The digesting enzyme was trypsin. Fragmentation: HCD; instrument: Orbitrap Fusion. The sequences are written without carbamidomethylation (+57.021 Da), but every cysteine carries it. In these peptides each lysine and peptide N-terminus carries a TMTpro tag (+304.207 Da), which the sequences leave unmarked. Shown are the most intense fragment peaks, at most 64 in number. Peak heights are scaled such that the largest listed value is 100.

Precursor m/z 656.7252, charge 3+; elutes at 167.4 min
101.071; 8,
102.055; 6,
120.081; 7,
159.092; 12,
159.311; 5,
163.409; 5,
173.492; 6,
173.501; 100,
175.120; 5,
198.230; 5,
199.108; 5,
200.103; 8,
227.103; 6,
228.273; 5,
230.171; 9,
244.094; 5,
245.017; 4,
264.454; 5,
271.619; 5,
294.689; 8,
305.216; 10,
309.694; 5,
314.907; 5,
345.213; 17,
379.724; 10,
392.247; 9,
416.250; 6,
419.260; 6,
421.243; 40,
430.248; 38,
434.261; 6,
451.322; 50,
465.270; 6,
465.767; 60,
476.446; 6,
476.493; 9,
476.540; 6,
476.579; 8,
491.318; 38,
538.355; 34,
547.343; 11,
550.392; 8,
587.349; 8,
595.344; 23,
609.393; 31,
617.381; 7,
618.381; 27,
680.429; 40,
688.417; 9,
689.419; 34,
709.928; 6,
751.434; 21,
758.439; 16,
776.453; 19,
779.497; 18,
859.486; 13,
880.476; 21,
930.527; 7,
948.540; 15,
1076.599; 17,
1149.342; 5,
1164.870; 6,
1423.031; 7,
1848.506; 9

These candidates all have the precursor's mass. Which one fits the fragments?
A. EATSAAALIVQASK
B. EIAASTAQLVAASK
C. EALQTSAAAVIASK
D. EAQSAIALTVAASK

B, sequence EIAASTAQLVAASK. The counts of b and y ions that match are 4 for A, 12 for B, 6 for C and 6 for D.

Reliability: firm
Identified fragments: y1 +K 451.322, y2 +S 538.355, y3 +A 609.393, y4 +A 680.429, y5 +V 779.497, b1 +E 434.261, b2 +I 547.343, b3 +A 618.381, b4 +A 689.419, b5 +S 776.453, b7 +TA 948.540, b8 +Q 1076.599, b5-18 758.439, b6-18 859.486, b7-18 930.527, immonium Q 101.071, immonium E 102.055, whole tag 305.216